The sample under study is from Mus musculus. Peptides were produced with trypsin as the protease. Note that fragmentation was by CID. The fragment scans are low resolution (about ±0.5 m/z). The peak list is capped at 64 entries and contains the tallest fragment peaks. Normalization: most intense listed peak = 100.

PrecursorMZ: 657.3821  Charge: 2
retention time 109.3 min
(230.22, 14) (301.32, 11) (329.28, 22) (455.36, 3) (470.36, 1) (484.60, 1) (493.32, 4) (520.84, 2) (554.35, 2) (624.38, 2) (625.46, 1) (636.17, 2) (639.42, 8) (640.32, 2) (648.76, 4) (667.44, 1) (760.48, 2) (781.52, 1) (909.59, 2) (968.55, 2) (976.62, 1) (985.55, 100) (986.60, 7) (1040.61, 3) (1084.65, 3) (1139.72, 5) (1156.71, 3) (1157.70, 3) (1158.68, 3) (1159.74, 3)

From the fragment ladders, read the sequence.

The precursor, m/z 657.3821 with charge state 2+, has neutral mass 1312.750 Da.

Here is the b series, read from the N-terminus and starting from a proton (1.007):
b1 329.28: +328.27 = V with the terminal +229.16
b3 554.35: +225.07 = a gap consistent with P + Q
b4 667.44: +113.09 = L/I
b5 781.52: +114.08 = N
b6 909.59: +128.07 = Q
b7 1040.61: +131.02 = M
b8 1139.72: +99.11 = V
Last b ion to whole peptide (MH+, less water): 156.03 = R

From these steps alone: [+229.1629]-V(225.07 Da)LNQMVR. L is written for L/I.

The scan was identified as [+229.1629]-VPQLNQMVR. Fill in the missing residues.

- PQ: calculated 225.111, observed 225.07
Peptide mass: 1312.749 Da (calculated).

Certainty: almost certain, 99%
Labelled peaks:
760.48: y6
985.55: y8
493.32: y8^2+
329.28: b1
554.35: b3
667.44: b4
781.52: b5
909.59: b6
1040.61: b7
1139.72: b8
968.55: y8-NH3
301.32: a1
639.42: a4
986.60: y8 isotope